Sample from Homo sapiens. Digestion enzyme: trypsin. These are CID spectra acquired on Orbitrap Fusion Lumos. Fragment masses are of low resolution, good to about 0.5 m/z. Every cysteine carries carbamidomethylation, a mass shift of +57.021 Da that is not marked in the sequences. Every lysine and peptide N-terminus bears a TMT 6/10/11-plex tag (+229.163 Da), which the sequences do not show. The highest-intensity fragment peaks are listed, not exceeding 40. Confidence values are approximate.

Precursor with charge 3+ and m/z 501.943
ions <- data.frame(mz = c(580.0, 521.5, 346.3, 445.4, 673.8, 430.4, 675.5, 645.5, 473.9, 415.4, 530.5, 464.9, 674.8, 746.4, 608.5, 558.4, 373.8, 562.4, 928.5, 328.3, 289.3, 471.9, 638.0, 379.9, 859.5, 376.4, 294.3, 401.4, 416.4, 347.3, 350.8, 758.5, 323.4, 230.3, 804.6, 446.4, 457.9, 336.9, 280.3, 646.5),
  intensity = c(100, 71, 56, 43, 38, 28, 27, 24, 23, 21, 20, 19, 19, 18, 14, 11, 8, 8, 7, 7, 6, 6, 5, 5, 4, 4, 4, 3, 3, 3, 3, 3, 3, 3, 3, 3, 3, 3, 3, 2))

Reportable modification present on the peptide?
No reportable modification.

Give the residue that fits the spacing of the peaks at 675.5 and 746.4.
That is a gap of 70.9, so it matches alanine (A) (residue mass 71.0).

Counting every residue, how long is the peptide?
The peptide has 12 residues.

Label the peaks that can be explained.
y2 (289.3); y6^2 (323.4); y3-18 (328.3); y3 (346.3); b5^2 (373.8); y7^2 (379.9); y8^2 (415.4); b6^2 (430.4); y4 (445.4); y4+i (446.4); b7-18^2 (464.9); b7^2 (473.9); b8-18^2 (521.5); b8^2 (530.5); y5 (558.4); b9^2 (580.0); b10^2 (608.5); y6 (645.5); y6+i (646.5); b4 (675.5); b5 (746.4); y7 (758.5); b6 (859.5); b7-18 (928.5)

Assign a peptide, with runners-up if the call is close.
GDLCAISLVGNR
Confidence: very high

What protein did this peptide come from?
Eukaryotic translation initiation factor 2D (EIF2D, P41214), residues 130 to 141.

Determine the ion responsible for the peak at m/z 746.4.
You are looking at b5 at m/z 746.4, which corresponds to the first 5 residues (GDLCA), charge 1+.

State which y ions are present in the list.
y2, y3, y4, y5, y6, y7 and y8.

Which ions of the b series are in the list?
b4, b5, b6, b7, b8, b9 and b10.